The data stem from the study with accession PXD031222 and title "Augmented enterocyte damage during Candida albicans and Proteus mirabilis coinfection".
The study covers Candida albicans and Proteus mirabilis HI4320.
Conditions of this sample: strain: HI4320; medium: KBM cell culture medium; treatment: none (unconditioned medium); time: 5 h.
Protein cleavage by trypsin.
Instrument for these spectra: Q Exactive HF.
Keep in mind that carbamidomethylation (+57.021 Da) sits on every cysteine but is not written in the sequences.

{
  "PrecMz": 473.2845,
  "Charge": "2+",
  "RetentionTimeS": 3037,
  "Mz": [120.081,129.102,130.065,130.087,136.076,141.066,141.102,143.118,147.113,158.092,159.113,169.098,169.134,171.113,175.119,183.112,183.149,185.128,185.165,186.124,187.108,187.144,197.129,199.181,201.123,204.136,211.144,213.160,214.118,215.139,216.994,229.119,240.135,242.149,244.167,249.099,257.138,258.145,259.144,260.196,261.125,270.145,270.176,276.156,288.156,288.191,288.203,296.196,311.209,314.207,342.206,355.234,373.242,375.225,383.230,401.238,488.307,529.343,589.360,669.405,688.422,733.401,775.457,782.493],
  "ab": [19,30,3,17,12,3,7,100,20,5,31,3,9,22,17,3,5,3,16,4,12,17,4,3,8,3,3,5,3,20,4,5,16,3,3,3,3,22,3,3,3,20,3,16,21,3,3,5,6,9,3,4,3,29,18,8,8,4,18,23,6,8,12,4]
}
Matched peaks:
147.11  y1
276.16  y2
375.23  y3
488.31  y4
589.36  y5
688.42  y6
775.46  y7
171.11  b2
258.15  b3
129.10  y1-H2O
130.09  y1-NH3
240.14  b3-H2O
143.12  a2
159.11  int SV-CO
169.10  int SV-H2O
183.11  int LS-H2O
185.17  int IV-CO
187.11  int SV
187.14  int TI-CO
197.13  int TI-H2O
201.12  int LS
213.16  int IV
215.14  int TI
229.12  int VE
270.15  int SVT-H2O
288.16  int SVT
296.20  int VTI-H2O
314.21  int VTI
401.24  int LSVT
Top hit: GLSVTIVEK
Confidence: high, 99%
Lower-ranked matches: none
Formula: C42H76N10O14
Monoisotopic mass: 944.5542 Da
Precursor error: +0.2 ppm
Matched intensity: 71%
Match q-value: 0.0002
Order not shown by the fragments: G1-L2